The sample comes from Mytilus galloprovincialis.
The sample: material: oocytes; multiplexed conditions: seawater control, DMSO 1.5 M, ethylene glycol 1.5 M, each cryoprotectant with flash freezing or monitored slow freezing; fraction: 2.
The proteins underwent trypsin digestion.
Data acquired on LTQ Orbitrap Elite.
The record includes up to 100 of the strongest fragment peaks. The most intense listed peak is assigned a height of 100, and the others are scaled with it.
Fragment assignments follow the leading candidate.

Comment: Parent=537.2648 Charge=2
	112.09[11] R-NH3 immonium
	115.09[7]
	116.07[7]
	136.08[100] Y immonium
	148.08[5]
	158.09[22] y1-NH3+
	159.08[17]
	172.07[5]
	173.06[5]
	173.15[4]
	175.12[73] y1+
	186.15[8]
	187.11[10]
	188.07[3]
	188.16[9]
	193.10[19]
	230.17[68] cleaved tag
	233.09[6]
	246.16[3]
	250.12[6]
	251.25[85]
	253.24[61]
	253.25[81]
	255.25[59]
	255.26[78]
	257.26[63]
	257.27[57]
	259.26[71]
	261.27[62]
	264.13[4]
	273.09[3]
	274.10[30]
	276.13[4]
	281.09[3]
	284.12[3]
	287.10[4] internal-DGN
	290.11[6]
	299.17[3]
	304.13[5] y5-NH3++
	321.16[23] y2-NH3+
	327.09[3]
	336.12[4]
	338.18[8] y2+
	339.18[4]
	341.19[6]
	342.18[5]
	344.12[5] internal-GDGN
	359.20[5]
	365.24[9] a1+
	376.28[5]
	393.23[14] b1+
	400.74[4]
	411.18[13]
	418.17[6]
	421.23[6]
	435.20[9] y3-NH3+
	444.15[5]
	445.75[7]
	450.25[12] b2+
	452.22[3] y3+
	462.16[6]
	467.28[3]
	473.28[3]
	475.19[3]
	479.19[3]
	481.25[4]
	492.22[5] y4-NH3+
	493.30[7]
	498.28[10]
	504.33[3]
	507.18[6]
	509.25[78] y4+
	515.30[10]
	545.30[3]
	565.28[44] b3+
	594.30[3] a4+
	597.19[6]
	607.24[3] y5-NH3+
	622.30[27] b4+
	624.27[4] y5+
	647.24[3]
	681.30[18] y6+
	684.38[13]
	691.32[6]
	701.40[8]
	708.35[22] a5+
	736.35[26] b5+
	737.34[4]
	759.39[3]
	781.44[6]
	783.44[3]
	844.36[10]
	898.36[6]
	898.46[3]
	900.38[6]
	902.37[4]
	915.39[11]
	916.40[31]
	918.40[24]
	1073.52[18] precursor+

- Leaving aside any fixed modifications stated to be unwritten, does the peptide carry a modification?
  Modified: yes (a TMT 6/10/11-plex tag on the N-terminus).

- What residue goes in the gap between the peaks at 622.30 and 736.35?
  The distance between the peaks is 114.05, which fits the residue mass of asparagine (N), 114.04.

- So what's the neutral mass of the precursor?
  Subtract 1.00728 from the m/z and multiply the result by 2: 1072.515 Da.

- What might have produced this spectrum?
  - (tmt)-YGDGNYR (confident, 99%)

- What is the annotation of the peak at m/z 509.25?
  Peak m/z 509.25 -> y4+: the last 4 residues (GNYR), charge 1+.